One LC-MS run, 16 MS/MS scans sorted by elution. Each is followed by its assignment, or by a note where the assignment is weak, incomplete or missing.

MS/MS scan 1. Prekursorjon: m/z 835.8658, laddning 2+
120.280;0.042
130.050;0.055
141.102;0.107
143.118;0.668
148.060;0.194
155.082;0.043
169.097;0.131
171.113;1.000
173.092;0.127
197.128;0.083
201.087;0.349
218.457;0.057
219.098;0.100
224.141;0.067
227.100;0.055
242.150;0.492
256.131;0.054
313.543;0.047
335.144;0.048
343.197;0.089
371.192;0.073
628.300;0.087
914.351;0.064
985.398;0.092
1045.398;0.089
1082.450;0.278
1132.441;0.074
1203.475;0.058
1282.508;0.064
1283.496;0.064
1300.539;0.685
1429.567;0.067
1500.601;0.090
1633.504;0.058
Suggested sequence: no reliable match

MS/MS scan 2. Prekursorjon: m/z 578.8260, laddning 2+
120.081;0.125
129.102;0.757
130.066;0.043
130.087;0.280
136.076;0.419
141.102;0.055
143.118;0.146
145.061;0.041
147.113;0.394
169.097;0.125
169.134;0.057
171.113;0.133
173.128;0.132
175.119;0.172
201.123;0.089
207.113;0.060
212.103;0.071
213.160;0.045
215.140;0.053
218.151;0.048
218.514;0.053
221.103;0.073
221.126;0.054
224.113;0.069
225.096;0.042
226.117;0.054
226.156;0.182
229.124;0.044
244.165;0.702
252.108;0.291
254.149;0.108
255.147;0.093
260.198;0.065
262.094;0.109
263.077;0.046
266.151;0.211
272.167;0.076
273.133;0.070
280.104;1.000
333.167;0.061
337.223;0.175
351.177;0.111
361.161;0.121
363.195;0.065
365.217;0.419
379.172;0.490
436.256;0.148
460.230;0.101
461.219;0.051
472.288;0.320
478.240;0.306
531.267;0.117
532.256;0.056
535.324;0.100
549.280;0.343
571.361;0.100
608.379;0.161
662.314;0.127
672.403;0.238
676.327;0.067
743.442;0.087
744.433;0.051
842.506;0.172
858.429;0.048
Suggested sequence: (fo)-NHVVAPPAVPK (0.70)
Ion assignments: y1-H2O+ 129.102; y1-NH3+ 130.087; int AP-CO 141.102; int VA-CO 143.118; y1+ 147.113; int AP 169.097; int VA 171.113; y2-H2O+ 226.156; y2+ 244.165; a2+ 252.108; b2-H2O+ 262.094; b2-NH3+ 263.077; int APP 266.151; b2+ 280.104; a3+ 351.177; b3-H2O+ 361.161; int VAPP 365.217; b3+ 379.172; b4-H2O+ 460.230; b4-NH3+ 461.219; b4+ 478.240; b5-H2O+ 531.267; b5-NH3+ 532.256; b5+ 549.280; y6+ 608.379

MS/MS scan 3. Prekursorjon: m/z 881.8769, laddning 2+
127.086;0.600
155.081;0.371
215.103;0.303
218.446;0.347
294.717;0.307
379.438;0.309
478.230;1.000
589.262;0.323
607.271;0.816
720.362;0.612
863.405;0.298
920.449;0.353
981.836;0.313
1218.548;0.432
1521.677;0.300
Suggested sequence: GPSGNDGGNSAEIEFD(-h2o)SK (0.30); or GPSGNDGGNSAEIEFDS(-h2o)K (0.10)
The peaks do not settle the modification site.
Ion assignments, assuming the first: a2+ 127.086; b2+ 155.081; y4+ 478.230; y5-H2O+ 589.262; y5+ 607.271; y6+ 720.362; y8+ 920.449

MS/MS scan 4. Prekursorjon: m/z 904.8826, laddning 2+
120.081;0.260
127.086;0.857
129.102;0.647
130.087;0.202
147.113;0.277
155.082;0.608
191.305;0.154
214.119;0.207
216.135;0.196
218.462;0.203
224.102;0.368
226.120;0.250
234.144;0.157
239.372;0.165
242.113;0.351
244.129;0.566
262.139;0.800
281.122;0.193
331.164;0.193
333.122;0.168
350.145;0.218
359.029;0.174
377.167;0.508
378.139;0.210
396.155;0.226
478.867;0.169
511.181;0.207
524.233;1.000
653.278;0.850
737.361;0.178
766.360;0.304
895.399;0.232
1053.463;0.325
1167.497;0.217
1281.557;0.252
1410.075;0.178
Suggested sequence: GPSGNDGGNSAEIEFDS(fo)K (0.90)
Ion assignments: imm F 120.081; a2+ 127.086; y1-H2O+ 129.102; y1-NH3+ 130.087; y1+ 147.113; b2+ 155.082; a3+ 214.119; b3-H2O+ 224.102; b3+ 242.113; y2-H2O+ 244.129; y2+ 262.139; b4-H2O+ 281.122; y3+ 377.167; b5-NH3+ 396.155; b6-NH3+ 511.181; y4+ 524.233; y5+ 653.278; y6+ 766.360; y7+ 895.399; y9+ 1053.463; y10+ 1167.497; y12+ 1281.557

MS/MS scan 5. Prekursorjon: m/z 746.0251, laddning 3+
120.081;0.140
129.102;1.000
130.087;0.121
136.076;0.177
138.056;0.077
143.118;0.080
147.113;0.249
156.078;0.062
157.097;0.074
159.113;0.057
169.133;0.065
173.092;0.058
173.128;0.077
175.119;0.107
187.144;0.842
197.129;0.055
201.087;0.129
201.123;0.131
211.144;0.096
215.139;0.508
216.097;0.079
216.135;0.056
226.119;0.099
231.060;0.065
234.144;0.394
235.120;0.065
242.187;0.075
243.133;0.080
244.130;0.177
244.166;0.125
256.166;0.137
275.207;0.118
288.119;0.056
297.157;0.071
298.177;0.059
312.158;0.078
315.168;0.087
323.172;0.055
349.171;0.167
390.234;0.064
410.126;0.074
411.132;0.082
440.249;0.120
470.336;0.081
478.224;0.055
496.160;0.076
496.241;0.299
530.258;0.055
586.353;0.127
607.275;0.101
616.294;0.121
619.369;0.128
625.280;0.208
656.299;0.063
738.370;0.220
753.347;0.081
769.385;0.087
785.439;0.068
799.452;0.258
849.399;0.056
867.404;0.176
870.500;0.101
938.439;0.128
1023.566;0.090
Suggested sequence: TLIKGPSGNDGGNSAEIEFDSK (0.90)
Ion assignments: imm F 120.081; y1-H2O+ 129.102; y1-NH3+ 130.087; y1+ 147.113; int AE-CO 173.092; a2+ 187.144; b2-H2O+ 197.129; int AE 201.087; b2+ 215.139; y2-H2O+ 216.135; y2+ 234.144; int IK 242.187; int EI 243.133; int SAE 288.119; y3+ 349.171; y4-H2O+ 478.224; y4+ 496.241; y5-H2O+ 607.275; y5+ 625.280; y6+ 738.370; y7-H2O+ 849.399; y7+ 867.404; y8+ 938.439

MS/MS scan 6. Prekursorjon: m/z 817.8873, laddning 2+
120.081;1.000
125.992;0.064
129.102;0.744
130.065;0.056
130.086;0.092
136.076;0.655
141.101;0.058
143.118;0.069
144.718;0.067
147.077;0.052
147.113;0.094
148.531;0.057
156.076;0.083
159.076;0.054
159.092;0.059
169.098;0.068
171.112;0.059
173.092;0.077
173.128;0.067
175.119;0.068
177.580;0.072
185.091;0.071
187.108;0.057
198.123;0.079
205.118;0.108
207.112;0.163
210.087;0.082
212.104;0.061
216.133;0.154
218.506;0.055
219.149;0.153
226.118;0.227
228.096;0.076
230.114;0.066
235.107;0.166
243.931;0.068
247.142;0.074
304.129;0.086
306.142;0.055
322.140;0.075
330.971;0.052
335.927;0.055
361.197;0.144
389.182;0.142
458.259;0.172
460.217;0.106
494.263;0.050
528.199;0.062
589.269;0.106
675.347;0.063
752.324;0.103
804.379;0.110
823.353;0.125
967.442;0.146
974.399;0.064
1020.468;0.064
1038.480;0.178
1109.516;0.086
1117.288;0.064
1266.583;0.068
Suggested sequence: SKPQYAEYAASSFVS (0.99)
Ion assignments: imm F 120.081; imm Y 136.076; y2-H2O+ 187.108; b2-H2O+ 198.123; y2+ 205.118; b2+ 216.133; int YAA 306.142; int PQYA 460.217; b6+ 675.347; int PQYAEY 752.324; b7+ 804.379; b8+ 967.442; b9-H2O+ 1020.468; b9+ 1038.480; b10+ 1109.516

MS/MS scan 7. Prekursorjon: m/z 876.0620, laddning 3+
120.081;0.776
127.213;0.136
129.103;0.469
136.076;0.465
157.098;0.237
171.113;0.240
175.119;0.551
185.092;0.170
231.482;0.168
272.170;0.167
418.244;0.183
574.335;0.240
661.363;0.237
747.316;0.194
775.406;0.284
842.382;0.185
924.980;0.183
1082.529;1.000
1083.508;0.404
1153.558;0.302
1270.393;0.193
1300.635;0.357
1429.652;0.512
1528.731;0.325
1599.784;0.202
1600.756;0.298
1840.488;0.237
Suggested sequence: GGPSGDDGGNNVAVEFAGSYNSGVKDR (0.90)
Ion assignments: imm F 120.081; int GV-CO 129.103; imm Y 136.076; int GV 157.098; int VA 171.113; y1+ 175.119; int PS 185.092; y3+ 418.244; y5+ 574.335; y6+ 661.363; y7+ 775.406; y10+ 1082.529; y11+ 1153.558; y12+ 1300.635; y13+ 1429.652; y14+ 1528.731; y15+ 1599.784

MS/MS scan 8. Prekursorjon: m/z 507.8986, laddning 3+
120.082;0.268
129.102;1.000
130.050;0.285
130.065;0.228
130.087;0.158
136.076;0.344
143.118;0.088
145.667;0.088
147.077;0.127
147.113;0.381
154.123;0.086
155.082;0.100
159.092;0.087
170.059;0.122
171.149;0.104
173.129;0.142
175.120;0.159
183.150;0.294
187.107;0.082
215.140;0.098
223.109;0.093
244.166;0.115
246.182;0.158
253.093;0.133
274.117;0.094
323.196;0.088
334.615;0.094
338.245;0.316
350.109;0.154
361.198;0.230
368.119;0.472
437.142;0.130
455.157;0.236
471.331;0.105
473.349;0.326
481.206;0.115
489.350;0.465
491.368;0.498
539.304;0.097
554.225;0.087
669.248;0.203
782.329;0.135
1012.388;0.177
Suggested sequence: DDHSVDIDDHILQ (0.99)
Ion assignments: y1-NH3+ 130.050; y1+ 147.077; b3-H2O+ 350.109; b3+ 368.119; b4-H2O+ 437.142; b4+ 455.157; int IDDH 481.206; b5+ 554.225; b6+ 669.248; b7+ 782.329; b9+ 1012.388

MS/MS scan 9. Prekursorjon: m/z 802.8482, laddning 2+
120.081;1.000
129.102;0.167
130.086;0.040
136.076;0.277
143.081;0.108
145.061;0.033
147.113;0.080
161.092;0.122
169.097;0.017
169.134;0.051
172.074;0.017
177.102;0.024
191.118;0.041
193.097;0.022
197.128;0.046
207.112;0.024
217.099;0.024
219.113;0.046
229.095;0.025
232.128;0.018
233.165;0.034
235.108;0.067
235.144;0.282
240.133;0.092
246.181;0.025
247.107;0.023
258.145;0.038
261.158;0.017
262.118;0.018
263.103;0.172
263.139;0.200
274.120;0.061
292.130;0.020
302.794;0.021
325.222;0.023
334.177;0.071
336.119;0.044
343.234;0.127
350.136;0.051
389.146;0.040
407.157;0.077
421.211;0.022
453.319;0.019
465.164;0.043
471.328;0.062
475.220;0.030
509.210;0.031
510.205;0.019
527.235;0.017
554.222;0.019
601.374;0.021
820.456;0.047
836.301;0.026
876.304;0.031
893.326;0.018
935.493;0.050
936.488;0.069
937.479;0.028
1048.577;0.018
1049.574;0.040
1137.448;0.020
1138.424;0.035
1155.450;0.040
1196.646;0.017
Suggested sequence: YVAFDDDTNGGFAAAA (0.55)
Ion assignments: imm F 120.081; imm Y 136.076; y2-H2O+ 143.081; y2+ 161.092; int NG 172.074; int AF-CO 191.118; int AF 219.113; int NGG 229.095; y3+ 232.128; int FD-CO 235.108; a2+ 235.144; int GGF 262.118; int FD 263.103; b2+ 263.139; b3+ 334.177; b11-H2O+ 1137.448; b11-NH3+ 1138.424; b11+ 1155.450

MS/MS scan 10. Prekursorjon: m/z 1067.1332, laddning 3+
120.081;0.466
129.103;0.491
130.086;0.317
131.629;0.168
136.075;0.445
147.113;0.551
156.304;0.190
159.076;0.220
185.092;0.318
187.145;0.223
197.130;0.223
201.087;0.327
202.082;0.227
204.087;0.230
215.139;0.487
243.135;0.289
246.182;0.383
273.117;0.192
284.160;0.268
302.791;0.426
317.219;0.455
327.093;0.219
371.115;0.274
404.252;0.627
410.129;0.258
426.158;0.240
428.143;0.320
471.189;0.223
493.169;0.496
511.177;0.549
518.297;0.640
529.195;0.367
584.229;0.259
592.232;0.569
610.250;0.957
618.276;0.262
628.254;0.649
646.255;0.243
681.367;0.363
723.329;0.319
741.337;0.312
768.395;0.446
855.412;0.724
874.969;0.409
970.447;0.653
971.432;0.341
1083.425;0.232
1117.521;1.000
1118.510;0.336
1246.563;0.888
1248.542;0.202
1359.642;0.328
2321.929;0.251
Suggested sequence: GD(-h2o)GDTTVIGGPSGNDGGNSAEIEFDSSYNSAVK (0.40); or GDGD(-h2o)TTVIGGPSGNDGGNSAEIEFDSSYNSAVK (0.40); or GDGDT(-h2o)TVIGGPSGNDGGNSAEIEFDSSYNSAVK (0.10)
The peaks do not settle the modification site.
Ion assignments, assuming the first: imm F 120.081; y1-H2O+ 129.103; y1-NH3+ 130.086; imm Y 136.075; y1+ 147.113; int SA 159.076; int PS 185.092; int AE 201.087; int NS 202.082; int EI-CO 215.139; int EI 243.135; y2+ 246.182; y3+ 317.219; b4+ 327.093; y4+ 404.252; b5-H2O+ 410.129; b5+ 428.143; b6-H2O+ 511.177; y5+ 518.297; b6+ 529.195; b7-H2O+ 610.250; b7+ 628.254; y6+ 681.367; b8-H2O+ 723.329; b8+ 741.337; y7+ 768.395; y8+ 855.412; y9+ 970.447; y10+ 1117.521; y11+ 1246.563; y12+ 1359.642

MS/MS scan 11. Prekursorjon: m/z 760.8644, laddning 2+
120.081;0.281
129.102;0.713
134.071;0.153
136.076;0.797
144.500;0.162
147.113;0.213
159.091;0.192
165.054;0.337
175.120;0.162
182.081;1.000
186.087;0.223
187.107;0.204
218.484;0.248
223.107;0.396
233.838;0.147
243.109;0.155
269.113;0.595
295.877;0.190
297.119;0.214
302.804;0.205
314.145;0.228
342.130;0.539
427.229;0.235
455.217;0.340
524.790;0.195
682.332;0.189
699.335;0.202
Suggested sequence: ANAGIGTNPDEIVSY (0.75); or ANAGLGTNPDELVSY (0.15)
The sequence fits with Ile and with Leu.
Ion assignments, assuming the first: imm Y 136.076; y1+ 182.081; b2+ 186.087; int VS 187.107; int NAG 243.109; y2+ 269.113; b4-NH3+ 297.119; b4+ 314.145; int PDE 342.130; b5+ 427.229; b8+ 699.335

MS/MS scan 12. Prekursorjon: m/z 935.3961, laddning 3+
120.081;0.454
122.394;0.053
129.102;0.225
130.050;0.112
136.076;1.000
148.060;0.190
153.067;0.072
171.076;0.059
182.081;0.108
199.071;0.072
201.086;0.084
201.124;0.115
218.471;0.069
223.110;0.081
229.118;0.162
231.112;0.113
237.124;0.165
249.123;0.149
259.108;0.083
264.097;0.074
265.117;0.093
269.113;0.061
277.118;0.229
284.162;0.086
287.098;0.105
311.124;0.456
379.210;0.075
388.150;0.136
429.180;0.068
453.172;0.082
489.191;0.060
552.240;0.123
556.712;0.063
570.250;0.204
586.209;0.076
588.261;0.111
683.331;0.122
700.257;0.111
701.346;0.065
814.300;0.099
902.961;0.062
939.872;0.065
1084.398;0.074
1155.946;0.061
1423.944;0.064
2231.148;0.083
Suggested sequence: GGGDTTVIGGPSGDDGGNSAEVEFESTYE (0.90)
Ion assignments: imm F 120.081; y1-H2O+ 130.050; imm Y 136.076; y1+ 148.060; int AE 201.086; int TV 201.124; int EV 229.118; int TY-CO 237.124; int EF-CO 249.123; int EF-H2O 259.108; int TY 265.117; int EF 277.118; b4+ 287.098; y2+ 311.124; b5+ 388.150; b6+ 489.191; b7-H2O+ 570.250; b7+ 588.261; b8-H2O+ 683.331; b8+ 701.346

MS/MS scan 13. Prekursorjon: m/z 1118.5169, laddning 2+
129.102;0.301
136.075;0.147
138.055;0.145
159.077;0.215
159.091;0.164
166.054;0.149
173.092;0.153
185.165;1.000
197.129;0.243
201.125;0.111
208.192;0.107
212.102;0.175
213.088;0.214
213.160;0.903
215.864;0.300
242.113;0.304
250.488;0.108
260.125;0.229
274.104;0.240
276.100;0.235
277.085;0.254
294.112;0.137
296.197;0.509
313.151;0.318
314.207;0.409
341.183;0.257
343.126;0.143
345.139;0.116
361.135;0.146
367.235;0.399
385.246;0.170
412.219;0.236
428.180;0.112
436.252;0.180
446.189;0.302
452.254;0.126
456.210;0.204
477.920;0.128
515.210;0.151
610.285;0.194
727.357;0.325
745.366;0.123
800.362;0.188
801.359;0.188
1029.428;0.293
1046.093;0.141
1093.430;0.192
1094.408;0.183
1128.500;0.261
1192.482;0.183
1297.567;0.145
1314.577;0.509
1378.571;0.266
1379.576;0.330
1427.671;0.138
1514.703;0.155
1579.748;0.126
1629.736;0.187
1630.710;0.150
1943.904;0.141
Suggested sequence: VITASADSIWVNDRDANNQM(ox) (0.90)
Ion assignments: imm W 159.091; y1+ 166.054; a2+ 185.165; b2+ 213.160; int TAS-H2O 242.113; int TAS 260.125; int SAD 274.104; y2-H2O+ 276.100; y2-NH3+ 277.085; y2+ 294.112; b3-H2O+ 296.197; b3+ 314.207; int ASAD 345.139; int SADS 361.135; b4-H2O+ 367.235; b4+ 385.246; b8-H2O+ 727.357; b8+ 745.366; y7-CH4SO+ 800.362; y7-CH4SO+ isotope 801.359; y9-CH4SO+ 1029.428; y9+ 1093.430; y10-CH4SO+ 1128.500; y10+ 1192.482; y11-CH4SO+ 1314.577; y11+ 1378.571; y11+ isotope 1379.576; y12-CH4SO+ 1427.671; y13-CH4SO+ 1514.703

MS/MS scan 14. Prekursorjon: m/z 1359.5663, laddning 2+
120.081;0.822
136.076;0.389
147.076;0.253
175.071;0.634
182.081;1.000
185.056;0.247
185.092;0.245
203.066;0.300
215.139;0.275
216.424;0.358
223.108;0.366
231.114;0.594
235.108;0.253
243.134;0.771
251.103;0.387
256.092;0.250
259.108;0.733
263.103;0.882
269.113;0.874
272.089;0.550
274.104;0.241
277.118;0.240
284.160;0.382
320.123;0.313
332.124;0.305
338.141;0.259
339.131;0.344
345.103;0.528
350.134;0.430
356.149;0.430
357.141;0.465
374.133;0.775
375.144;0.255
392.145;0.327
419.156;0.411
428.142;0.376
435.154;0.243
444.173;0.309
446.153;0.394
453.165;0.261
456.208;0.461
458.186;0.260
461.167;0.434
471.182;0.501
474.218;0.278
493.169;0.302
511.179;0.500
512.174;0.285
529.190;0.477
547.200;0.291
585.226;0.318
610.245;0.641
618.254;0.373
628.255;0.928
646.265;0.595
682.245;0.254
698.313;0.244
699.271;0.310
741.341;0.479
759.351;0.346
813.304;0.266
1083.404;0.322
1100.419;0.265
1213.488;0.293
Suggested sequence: GDGDTTVIGGPSGNDGGNSAEIEFDSSY (0.90)
Ion assignments: imm F 120.081; imm Y 136.076; y1+ 182.081; y2-H2O+ 251.103; int GDT-H2O 256.092; y2+ 269.113; int GDT 274.104; int FDS-H2O 332.124; b4+ 345.103; int FDS 350.134; y3+ 356.149; int SGND 374.133; int EFD 392.145; b5-H2O+ 428.142; b5+ 446.153; y4-H2O+ 453.165; int PSGND 471.182; b6-H2O+ 529.190; b6+ 547.200; b7-H2O+ 628.255; b7+ 646.265; b8-H2O+ 741.341; b8+ 759.351

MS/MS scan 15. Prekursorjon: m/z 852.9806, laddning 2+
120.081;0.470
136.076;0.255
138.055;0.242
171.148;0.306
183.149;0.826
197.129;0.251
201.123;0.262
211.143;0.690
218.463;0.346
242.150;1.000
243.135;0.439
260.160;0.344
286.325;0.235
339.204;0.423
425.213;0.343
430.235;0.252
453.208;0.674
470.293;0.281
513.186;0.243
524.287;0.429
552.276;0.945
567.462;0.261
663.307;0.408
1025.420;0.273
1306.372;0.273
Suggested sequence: SLDHVPLSATLTPLQL (0.90)
Ion assignments: b2+ 201.123; y2-H2O+ 242.150; y2-NH3+ 243.135; y2+ 260.160; int PLQ 339.204; a4+ 425.213; b4+ 453.208; y4+ 470.293; b5+ 552.276

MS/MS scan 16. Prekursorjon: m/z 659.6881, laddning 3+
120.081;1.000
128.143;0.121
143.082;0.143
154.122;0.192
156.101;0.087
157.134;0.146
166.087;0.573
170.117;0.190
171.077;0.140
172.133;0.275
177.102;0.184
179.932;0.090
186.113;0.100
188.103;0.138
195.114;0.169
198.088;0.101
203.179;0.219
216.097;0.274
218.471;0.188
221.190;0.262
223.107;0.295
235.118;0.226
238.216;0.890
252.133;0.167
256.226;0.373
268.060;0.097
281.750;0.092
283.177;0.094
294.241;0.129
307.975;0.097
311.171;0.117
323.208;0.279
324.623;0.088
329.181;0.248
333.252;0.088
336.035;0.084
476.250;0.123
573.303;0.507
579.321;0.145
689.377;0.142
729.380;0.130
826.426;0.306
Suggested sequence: NTIIHPPPIFHHPPGVGF (0.90)
Ion assignments: imm F 120.081; y1+ 166.087; a2+ 188.103; b2-H2O+ 198.088; b2+ 216.097; y2+ 223.107; int PPG 252.133; b3-H2O+ 311.171; b3+ 329.181; y5+ 476.250; y6+ 573.303; b5+ 579.321; int PPPIFH 689.377; int PPIFHH 729.380

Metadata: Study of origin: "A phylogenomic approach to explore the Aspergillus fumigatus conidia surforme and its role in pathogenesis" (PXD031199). Trypsin shaving of the conidial surface of four Aspergillus species (A. fumigatus, A. fischeri, A. oerlinghausenensis, A. lentulus) in resting and swollen (4 h germinated) conidia. The aim is to find surface proteins unique to A. fumigatus. Three biological replicates per species. Experimental condition: material: conidial surface peptides (trypsin shaving); medium: potato dextrose agar. Protease: trypsin. Spectra were acquired on Q Exactive HF.